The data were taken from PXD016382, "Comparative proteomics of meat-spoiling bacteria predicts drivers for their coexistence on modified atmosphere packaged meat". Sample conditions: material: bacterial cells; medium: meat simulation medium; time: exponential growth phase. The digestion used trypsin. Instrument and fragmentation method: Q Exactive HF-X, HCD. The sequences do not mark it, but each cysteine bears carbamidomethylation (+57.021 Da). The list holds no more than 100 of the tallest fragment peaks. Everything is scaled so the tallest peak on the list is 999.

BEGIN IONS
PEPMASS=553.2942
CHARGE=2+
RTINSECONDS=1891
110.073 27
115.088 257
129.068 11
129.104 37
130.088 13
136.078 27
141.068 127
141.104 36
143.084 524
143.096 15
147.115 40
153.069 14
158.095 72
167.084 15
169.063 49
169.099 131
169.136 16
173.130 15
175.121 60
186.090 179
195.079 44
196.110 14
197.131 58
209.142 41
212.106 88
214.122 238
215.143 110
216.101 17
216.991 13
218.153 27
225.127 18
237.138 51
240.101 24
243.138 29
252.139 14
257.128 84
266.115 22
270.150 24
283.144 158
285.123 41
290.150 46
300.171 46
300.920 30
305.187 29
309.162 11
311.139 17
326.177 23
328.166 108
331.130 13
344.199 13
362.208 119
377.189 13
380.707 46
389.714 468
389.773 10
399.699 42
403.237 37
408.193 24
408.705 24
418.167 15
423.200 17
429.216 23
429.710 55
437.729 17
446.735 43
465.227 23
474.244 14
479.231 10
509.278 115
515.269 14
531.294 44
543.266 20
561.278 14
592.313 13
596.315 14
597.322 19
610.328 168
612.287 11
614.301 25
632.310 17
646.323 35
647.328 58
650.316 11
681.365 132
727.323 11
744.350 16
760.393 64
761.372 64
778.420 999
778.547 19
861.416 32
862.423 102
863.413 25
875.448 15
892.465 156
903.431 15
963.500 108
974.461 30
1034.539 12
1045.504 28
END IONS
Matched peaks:
y1 +K	147.115
y2 +A	218.153
y3 +S	305.187
y4 +G	362.208
y5 +F	509.278
y6 +T	610.328
y7 +A	681.365
y8 +P	778.420
y8++	389.714
y9 +N	892.465
y9++	446.735
y10 +A	963.500
y11 +A	1034.539
b2 +AA	143.084
b3 +A	214.122
b4 +N	328.166
y1-H2O	129.104
y1-NH3	130.088
y4-H2O	344.199
y6-H2O	592.313
y8-H2O++	380.707
y9-H2O++	437.729
b3-H2O	196.110
b4-NH3	311.139
b5-NH3	408.193
b6-NH3	479.231
a2	115.088
a4	300.171
internal-PA-CO	141.104
internal-AN-CO	158.095
internal-PA	169.099
internal-AN	186.090
internal-NP	212.106
internal-GSA	216.101
internal-PAT-H2O	252.139
internal-AAN	257.128
internal-PAT	270.150
internal-ANP	283.144
internal-ATFG	377.189
internal-PATFG	474.244
internal-PATFGS	561.278
Interpretation: AAANPATFGSAK
Confidence: 99%
Formula: C48H76N14O16
Error: +15.8 ppm
Bond coverage: 11 of 11
Protein match: LTA synthase family protein (RAK27_01145, A0AAW9K4K4)
Order not fixed by the main ion series: none
Further peaks fit a co-eluting peptide: ELTNDQLDR, 2+, precursor 552.28. Ions: y1 175.121, b2 243.138, y2 290.150, y3 403.237, y4 531.294, y5 646.323, y7 861.416